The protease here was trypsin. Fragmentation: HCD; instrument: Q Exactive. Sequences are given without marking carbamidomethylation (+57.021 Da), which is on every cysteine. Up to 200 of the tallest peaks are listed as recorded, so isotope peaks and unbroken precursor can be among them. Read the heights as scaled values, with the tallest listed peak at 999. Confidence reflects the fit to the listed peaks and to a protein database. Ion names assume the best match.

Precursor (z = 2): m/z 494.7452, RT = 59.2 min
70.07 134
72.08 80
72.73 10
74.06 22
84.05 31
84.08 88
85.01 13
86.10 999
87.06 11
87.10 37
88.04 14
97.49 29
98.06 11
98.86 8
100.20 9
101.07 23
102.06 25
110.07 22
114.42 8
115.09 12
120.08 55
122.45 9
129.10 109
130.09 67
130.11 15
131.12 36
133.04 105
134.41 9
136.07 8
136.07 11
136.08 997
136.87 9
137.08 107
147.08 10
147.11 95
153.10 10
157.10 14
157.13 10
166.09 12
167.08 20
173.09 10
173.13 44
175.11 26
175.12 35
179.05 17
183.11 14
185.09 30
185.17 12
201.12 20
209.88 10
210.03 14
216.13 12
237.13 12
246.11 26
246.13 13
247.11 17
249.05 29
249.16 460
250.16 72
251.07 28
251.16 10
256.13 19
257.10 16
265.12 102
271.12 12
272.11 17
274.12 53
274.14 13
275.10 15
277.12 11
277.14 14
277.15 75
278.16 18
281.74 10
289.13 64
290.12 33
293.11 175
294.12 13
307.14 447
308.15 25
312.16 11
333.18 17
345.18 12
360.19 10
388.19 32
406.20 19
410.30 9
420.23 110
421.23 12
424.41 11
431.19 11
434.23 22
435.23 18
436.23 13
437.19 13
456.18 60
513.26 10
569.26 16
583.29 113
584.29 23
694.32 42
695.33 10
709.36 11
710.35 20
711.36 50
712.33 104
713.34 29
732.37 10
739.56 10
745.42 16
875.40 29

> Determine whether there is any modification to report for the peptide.
No.

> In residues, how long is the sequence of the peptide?
7 residues long.

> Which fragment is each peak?
immonium E-H2O = 84.05, immonium K-NH3 = 84.08, immonium L/I = 86.10, immonium L/I M+1 = 87.10, immonium E = 102.06, y1-H2O = 129.10, y1-NH3 = 130.09, y1-H2O M+1 = 130.11, immonium C(cam) = 133.04, immonium Y = 136.08, immonium Y M+1 = 137.08, y1 = 147.11, int(LC-CO) = 246.13, a2 = 249.16, a2 M+1 = 250.16, a2 M+2 = 251.16, int(YE-CO) = 265.12, int(LC) = 274.12, int(YE-H2O) = 275.10, b2 = 277.15, b2 M+1 = 278.16, y2-H2O = 289.13, y2-NH3 = 290.12, int(YE) = 293.11, int(YE) M+1 = 294.12, y2 = 307.14, y2 M+1 = 308.15, b3-H2O = 388.19, b3 = 406.20, y3 = 420.23, y3 M+1 = 421.23, int(YLC) = 437.19, int(YEY) = 456.18, b4 = 569.26, y4 = 583.29, y4 M+1 = 584.29, y5-H2O = 694.32, y5-H2O M+1 = 695.33, y5 = 712.33, y5 M+1 = 713.34, y6 = 875.40

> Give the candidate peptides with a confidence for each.
LYEYLCK [high]